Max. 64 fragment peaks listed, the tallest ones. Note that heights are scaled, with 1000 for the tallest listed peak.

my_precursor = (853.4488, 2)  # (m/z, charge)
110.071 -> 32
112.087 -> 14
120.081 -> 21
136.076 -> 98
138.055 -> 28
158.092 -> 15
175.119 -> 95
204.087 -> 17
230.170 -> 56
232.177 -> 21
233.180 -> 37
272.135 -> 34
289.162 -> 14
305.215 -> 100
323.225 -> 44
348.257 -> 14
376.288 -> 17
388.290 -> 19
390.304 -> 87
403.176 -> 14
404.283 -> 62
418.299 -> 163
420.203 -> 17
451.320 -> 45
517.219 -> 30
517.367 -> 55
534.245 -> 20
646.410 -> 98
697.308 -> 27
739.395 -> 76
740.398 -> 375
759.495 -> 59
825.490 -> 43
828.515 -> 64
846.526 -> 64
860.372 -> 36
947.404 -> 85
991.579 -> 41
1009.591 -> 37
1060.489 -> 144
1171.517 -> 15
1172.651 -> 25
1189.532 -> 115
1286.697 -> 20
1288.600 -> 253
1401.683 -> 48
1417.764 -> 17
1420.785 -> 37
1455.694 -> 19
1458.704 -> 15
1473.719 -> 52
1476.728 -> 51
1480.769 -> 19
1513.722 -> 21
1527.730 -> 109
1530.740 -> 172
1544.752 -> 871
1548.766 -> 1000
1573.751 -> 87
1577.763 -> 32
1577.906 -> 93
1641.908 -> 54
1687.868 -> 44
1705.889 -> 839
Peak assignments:
175.119: y1 +R
289.162: y2 +N
420.203: y3 +M
534.245: y4 +N
697.308: y5 +Y
860.372: y6 +Y
947.404: y7 +S
1060.489: y8 +I
1189.532: y9 +E
1288.600: y10 +V
418.299: b1 +(tmtpro)-I
517.367: b2 +V
646.410: b3 +E
759.495: b4 +I
846.526: b5 +S
1009.591: b6 +Y
1172.651: b7 +Y
1286.697: b8 +N
158.092: y1-NH3
272.135: y2-NH3
403.176: y3-NH3
517.219: y4-NH3
1171.517: y9-H2O
828.515: b5-H2O
991.579: b6-H2O
390.304: a1
1705.889: p
112.087: imm R-NH3
136.076: imm Y
305.215: intact tag
Ranking:
#1 (tmtpro)-IVEISYYNMNR (prob. 99%)
Elemental formula: C70[13C]7H121N17[15N]2O22S
Calculated monoisotopic mass: 1704.8830 Da
Error: +0.0 ppm
Share of listed intensity explained: 42%
Bond coverage: 10 of 10
Organism: Rattus norvegicus
Precursor neutral mass: 1704.883 Da
Residues the ladder does not order: none

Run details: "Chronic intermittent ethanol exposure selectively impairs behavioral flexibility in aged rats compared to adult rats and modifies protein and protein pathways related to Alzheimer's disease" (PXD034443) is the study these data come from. Species sampled: Rattus norvegicus. Proteolysis was carried out with trypsin. The experiment used Q Exactive HF as its mass spectrometer.